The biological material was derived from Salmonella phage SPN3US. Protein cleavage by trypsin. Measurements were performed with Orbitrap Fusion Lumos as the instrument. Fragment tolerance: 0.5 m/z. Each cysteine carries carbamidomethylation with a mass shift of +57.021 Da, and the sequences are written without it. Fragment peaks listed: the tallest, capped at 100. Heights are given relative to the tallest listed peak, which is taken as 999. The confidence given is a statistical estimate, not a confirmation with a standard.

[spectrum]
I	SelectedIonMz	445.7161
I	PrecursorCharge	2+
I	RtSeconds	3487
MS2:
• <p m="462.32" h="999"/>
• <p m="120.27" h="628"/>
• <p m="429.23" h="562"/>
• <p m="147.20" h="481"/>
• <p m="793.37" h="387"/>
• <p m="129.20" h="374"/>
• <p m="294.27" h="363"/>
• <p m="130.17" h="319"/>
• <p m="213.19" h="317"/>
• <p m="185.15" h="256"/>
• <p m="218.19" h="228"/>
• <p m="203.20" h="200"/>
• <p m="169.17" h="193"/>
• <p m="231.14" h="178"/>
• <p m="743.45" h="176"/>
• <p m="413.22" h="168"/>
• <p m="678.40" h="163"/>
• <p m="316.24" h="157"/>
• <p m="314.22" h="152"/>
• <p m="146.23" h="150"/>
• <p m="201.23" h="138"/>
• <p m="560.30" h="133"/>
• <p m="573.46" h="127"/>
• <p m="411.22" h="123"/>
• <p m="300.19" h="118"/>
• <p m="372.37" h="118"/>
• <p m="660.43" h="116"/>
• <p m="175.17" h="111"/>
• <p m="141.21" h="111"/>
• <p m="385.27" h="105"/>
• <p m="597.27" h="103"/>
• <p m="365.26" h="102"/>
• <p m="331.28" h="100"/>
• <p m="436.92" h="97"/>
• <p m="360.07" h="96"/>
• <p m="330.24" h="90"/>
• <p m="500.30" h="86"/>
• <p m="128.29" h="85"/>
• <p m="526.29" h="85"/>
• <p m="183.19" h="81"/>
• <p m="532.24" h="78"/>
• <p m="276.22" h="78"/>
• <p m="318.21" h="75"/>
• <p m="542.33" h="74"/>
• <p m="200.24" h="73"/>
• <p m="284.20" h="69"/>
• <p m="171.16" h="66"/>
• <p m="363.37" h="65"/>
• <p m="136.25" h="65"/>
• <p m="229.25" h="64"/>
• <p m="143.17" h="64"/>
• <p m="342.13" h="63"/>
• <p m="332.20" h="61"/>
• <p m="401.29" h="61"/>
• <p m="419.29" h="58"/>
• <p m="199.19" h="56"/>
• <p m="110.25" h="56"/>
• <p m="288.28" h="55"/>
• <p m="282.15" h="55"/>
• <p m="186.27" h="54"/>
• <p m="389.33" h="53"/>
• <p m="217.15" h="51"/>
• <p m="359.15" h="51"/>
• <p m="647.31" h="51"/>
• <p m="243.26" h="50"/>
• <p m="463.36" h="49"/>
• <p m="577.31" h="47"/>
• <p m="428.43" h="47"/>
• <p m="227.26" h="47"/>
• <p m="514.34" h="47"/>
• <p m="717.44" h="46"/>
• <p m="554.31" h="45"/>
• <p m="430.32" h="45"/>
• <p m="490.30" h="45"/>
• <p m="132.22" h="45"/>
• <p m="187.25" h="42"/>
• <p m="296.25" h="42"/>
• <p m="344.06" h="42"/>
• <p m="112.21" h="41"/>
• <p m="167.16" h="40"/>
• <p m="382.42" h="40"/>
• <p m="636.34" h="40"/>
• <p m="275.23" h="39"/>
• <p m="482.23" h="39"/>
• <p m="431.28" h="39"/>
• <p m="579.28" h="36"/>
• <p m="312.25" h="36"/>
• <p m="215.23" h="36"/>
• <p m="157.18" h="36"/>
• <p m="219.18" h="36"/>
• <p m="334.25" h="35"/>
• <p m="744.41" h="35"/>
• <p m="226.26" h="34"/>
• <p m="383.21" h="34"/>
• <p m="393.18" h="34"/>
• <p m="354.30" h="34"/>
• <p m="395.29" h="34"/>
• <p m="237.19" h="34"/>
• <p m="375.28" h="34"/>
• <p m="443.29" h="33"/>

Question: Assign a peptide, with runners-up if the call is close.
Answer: PDTDPAFK
Estimated confidence: confident, 99%
Runners-up: n/a

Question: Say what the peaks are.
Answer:
147.20  y1
294.27  y2
365.26  y3
462.32  y4
577.31  y5
678.40  y6
793.37  y7
213.19  b2
314.22  b3
429.23  b4
526.29  b5
597.27  b6
129.20  y1-H2O
276.22  y2-H2O
560.30  y5-NH3
660.43  y6-H2O
296.25  b3-H2O
411.22  b4-H2O
579.28  b6-H2O
185.15  a2
436.92  precursor-H2O^2
120.27  Imm-F
430.32  b4 13C
463.36  y4 13C

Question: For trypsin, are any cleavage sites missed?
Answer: None were missed.

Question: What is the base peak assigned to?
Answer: That's y4 at m/z 462.32, in other words the last 4 residues (PAFK), charge 1+.

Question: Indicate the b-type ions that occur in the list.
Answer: b2, b3, b4, b5 and b6.